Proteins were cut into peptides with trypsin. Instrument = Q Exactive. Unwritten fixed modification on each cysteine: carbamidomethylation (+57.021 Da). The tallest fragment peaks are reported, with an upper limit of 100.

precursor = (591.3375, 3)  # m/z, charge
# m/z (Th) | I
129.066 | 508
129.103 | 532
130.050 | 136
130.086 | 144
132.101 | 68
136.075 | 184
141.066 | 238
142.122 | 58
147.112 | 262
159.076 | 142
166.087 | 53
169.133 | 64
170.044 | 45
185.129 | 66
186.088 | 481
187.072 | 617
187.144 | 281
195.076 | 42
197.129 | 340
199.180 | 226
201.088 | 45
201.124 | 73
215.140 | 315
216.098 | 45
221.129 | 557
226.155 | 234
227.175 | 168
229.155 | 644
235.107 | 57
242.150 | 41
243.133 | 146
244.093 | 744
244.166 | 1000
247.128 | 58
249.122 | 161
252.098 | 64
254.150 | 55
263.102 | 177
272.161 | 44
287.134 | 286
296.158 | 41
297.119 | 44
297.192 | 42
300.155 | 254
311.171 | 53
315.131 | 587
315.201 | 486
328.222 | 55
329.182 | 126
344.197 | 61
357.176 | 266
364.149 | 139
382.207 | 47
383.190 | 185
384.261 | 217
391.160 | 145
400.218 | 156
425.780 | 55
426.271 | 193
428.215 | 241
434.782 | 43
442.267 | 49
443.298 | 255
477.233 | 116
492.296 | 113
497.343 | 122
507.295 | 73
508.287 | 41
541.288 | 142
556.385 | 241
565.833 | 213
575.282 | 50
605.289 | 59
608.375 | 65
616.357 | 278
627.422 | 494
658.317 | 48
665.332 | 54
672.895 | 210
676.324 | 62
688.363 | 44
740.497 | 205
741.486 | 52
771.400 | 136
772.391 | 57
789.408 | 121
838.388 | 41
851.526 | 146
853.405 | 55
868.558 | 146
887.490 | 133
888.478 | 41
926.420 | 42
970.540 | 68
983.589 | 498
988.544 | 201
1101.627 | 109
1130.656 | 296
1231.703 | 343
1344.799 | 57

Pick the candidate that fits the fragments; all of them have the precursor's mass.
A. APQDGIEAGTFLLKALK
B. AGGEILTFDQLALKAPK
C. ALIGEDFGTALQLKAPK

(B)
Count of matched b and y ions: 1 for A, 23 for B and 8 for C.

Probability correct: 99%
Ion assignments: 147.112 y1+, 244.166 y2+, 315.201 y3+, 443.298 y4+, 556.385 y5+, 627.422 y6+, 740.497 y7+, 868.558 y8+, 434.782 y8++, 983.589 y9+, 492.296 y9++, 1130.656 y10+, 565.833 y10++, 1231.703 y11+, 616.357 y11++, 1344.799 y12+, 672.895 y12++, 129.066 b2+, 186.088 b3+, 315.131 b4+, 428.215 b5+, 541.288 b6+, 789.408 b8+, 129.103 y1-H2O+, 130.086 y1-NH3+, 226.155 y2-H2O+, 297.192 y3-H2O+, 426.271 y4-NH3+, 851.526 y8-NH3+, 297.119 b4-H2O+, 771.400 b8-H2O+, 287.134 a4+, 400.218 a5+, 159.076 internal GE-CO, 185.129 internal LA, 187.072 internal GE, 187.144 internal LT-CO, 197.129 internal LT-H2O, 199.180 internal IL-CO, 215.140 internal LT, 216.098 internal DQ-CO, 221.129 internal TF-CO, 227.175 internal IL, 235.107 internal FD-CO, 242.150 internal QL, 243.133 internal EI, 244.093 internal DQ, 249.122 internal TF, 263.102 internal FD, 300.155 internal GEI, 328.222 internal ILT, 357.176 internal DQL, 364.149 internal TFD, 384.261 internal ALKA, 391.160 internal FDQ, 477.233 internal LTFD